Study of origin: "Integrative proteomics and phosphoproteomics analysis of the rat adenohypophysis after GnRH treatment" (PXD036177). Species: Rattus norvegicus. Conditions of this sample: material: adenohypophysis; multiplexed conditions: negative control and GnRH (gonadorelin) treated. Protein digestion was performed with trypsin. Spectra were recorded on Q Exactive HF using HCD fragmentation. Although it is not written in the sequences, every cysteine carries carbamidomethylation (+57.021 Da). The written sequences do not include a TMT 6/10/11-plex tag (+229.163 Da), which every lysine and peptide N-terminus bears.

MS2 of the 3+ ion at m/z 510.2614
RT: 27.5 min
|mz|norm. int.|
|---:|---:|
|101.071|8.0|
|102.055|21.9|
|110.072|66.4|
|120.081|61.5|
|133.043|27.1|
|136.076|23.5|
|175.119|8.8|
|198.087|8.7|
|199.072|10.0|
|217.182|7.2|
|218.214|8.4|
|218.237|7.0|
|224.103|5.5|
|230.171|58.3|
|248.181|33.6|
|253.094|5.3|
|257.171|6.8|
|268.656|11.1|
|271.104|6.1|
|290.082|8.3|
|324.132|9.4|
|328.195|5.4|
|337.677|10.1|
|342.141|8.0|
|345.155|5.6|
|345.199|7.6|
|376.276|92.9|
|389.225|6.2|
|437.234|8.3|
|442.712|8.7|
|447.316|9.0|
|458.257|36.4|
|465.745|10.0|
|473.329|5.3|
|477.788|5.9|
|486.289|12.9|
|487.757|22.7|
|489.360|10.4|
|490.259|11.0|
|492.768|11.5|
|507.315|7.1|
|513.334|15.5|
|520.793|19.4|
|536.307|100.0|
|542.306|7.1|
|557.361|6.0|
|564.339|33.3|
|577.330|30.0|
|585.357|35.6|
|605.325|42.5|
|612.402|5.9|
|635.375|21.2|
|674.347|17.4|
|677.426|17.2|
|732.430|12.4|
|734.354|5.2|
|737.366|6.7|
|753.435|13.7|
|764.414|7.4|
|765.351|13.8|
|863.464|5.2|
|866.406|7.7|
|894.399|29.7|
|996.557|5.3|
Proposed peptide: NGGFCEVCK
Confidence: confident
Modified residues: only the fixed ones
Formula: C59[13C]8H107N15[15N]2O19S2
Monoisotopic mass: 1527.7580 Da
Precursor error: +2.9 ppm
Intensity explained: 49%
Bond coverage: 6 of 8
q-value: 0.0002
Protein match: Prosaposin (Psap, P10960)
Protein positions: 435-443
Organism: Rattus norvegicus
Interpreted peaks: 376.276 y(1); 536.307 y(2); 268.656 y(2)^2+; 635.375 y(3); 764.414 y(4); 458.257 b(3); 605.325 b(4); 765.351 b(5); 894.399 b(6); 577.330 a(4); 737.366 a(5); 866.406 a(6); 102.055 immonium E; 120.081 immonium F; 133.043 immonium C(cam); 230.171 intact tag